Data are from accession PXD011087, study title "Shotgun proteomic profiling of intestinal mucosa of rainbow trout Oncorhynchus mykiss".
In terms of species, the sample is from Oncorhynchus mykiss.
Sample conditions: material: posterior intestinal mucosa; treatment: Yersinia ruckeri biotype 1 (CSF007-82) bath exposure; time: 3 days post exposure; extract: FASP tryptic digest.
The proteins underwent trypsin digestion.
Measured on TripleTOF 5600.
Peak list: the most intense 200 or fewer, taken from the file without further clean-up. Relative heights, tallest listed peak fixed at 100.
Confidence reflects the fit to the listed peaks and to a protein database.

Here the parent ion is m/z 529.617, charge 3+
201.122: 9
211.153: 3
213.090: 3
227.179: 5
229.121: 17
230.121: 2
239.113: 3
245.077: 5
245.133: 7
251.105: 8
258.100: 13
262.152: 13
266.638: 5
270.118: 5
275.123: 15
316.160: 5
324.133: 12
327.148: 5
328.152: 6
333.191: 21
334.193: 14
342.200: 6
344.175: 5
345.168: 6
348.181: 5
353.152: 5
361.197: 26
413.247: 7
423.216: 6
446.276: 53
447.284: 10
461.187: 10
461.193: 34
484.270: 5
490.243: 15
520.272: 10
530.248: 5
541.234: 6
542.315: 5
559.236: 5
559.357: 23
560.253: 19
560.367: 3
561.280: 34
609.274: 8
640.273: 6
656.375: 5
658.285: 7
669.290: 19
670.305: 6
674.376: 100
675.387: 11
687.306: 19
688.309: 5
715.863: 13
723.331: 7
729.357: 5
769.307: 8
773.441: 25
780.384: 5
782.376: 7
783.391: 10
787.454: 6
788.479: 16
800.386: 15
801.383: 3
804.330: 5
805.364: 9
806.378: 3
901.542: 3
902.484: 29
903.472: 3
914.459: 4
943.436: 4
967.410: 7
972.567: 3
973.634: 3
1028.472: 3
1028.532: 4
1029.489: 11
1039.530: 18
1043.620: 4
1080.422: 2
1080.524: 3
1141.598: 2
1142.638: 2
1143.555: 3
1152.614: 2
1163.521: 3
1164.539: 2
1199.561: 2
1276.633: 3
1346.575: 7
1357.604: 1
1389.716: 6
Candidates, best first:
1. GAGTEEAALIDILASR, probability 90%
Formula: C67H115N19O25; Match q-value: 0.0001
Fragment assignments: y2 at 262.152 | y3-NH3 at 316.160 | y3 at 333.191 | y4 at 446.276 | y4 isotope at 447.284 | y5 at 559.357 | y6-H2O at 656.375 | b8-H2O at 669.290 | y6 at 674.376 | b8 at 687.306 | b8 isotope at 688.309 | b9-H2O at 782.376 | y7 at 787.454 | b9 at 800.386 | b9 isotope at 801.383 | b11 at 1028.472 | b12 at 1141.598